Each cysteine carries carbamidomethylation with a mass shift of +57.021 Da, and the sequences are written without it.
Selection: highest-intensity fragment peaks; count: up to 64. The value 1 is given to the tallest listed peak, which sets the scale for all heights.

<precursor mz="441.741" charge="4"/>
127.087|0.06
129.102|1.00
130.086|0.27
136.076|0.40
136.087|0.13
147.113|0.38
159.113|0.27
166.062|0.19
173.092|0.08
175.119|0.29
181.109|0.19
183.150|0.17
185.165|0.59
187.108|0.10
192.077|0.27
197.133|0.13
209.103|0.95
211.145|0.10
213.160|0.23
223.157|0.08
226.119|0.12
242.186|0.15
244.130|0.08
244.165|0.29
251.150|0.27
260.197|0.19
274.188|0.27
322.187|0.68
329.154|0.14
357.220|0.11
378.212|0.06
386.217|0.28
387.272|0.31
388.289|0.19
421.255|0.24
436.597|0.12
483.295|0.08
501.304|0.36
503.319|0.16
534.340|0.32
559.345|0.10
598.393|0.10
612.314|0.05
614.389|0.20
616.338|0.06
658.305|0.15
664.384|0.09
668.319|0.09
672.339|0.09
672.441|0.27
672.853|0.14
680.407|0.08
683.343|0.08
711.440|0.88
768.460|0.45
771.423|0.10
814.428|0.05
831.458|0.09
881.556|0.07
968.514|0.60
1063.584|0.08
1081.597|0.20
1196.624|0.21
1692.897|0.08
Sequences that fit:
#1 AHLVFDLHQEADKLK: confident
Modifications: none
Monoisotopic mass: 1762.9366 Da
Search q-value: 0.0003
Neutral mass: 1762.935 Da
Peak identities:
127.087|0.06 ?
129.102|1.00 y1-H2O
130.086|0.27 y1-NH3
136.076|0.40 ?
136.087|0.13 ?
147.113|0.38 y1
159.113|0.27 ?
166.062|0.19 ?
173.092|0.08 ?
175.119|0.29 ?
181.109|0.19 a2
183.150|0.17 ?
185.165|0.59 ?
187.108|0.10 ?
192.077|0.27 ?
197.133|0.13 ?
209.103|0.95 b2
211.145|0.10 ?
213.160|0.23 ?
223.157|0.08 ?
226.119|0.12 ?
242.186|0.15 y2-H2O
244.130|0.08 ?
244.165|0.29 ?
251.150|0.27 ?
260.197|0.19 y2
274.188|0.27 ?
322.187|0.68 b3
329.154|0.14 ?
357.220|0.11 ?
378.212|0.06 ?
386.217|0.28 ?
387.272|0.31 ?
388.289|0.19 y3
421.255|0.24 b4
436.597|0.12 ?
483.295|0.08 ?
501.304|0.36 ?
503.319|0.16 y4
534.340|0.32 ?
559.345|0.10 ?
598.393|0.10 ?
612.314|0.05 ?
614.389|0.20 ?
616.338|0.06 ?
658.305|0.15 ?
664.384|0.09 ?
668.319|0.09 ?
672.339|0.09 ?
672.441|0.27 ?
672.853|0.14 ?
680.407|0.08 ?
683.343|0.08 b6
711.440|0.88 ?
768.460|0.45 ?
771.423|0.10 ?
814.428|0.05 y7-NH3
831.458|0.09 y7
881.556|0.07 ?
968.514|0.60 y8
1063.584|0.08 y9-H2O
1081.597|0.20 y9
1196.624|0.21 y10
1692.897|0.08 y14

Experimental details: Biological source: Nematostella vectensis. Digest: trypsin. Run on Q Exactive. Where isotope peaks gave a fragment's charge, it was converted to its singly charged m/z.